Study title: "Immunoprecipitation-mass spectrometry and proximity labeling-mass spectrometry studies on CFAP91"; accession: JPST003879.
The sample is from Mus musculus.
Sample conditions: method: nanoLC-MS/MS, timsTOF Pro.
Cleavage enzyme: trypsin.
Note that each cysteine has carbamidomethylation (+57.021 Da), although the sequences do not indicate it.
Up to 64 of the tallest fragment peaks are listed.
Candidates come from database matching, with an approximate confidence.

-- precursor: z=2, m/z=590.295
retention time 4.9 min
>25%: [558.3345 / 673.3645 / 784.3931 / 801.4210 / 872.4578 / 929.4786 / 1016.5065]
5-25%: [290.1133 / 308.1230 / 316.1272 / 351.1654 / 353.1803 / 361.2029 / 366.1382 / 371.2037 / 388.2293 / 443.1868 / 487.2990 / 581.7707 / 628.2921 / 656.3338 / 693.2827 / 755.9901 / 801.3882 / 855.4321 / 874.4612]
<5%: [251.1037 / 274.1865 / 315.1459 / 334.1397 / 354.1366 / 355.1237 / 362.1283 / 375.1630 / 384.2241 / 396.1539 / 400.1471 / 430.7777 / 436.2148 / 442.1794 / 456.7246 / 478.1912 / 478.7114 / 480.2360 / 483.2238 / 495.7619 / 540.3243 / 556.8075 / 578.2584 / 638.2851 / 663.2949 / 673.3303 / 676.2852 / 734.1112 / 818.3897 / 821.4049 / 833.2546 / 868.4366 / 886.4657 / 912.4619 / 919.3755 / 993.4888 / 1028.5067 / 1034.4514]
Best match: YSGAQDAVNVR
Confidence: confident
Calculated mass: 1178.5680 Da | Backbone bonds with an ion: 9 of 10 | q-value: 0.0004 | Protein: ATP-dependent RNA helicase TDRD9 (Tdrd9, Q14BI7) | Protein positions: 1066-1076 | Residues whose order the peaks leave open: V10-R11
Ion assignments:
274.1865,y2
388.2293,y3
487.2990,y4
558.3345,y5
673.3645,y6
801.4210,y7
872.4578,y8
929.4786,y9
1016.5065,y10
251.1037,b2
308.1230,b3
693.2827,b7
371.2037,y3-NH3
656.3338,y6-NH3
784.3931,y7-NH3
855.4321,y8-NH3
456.7246,y9-NH3++
290.1133,b3-H2O
581.7707,precursor-NH3++
384.2241,int AVNV